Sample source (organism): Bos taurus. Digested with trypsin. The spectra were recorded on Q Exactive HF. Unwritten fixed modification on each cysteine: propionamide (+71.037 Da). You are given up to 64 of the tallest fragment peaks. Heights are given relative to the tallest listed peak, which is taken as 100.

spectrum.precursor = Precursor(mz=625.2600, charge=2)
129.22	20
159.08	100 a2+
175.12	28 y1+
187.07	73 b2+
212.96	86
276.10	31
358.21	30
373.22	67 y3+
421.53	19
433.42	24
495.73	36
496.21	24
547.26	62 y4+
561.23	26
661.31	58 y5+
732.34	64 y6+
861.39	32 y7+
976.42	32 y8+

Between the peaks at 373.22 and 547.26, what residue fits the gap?
For a gap of 174.04, the match is cysteine (C) with propionamide, with residue mass 174.05.

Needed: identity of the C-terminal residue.
R (arginine).

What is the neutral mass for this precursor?
1248.505 Da [(m/z − 1.00728) × 2].

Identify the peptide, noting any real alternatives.
DASDEANCPTR [near certain, 99%]

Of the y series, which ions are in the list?
y1, y3, y4, y5, y6, y7 and y8.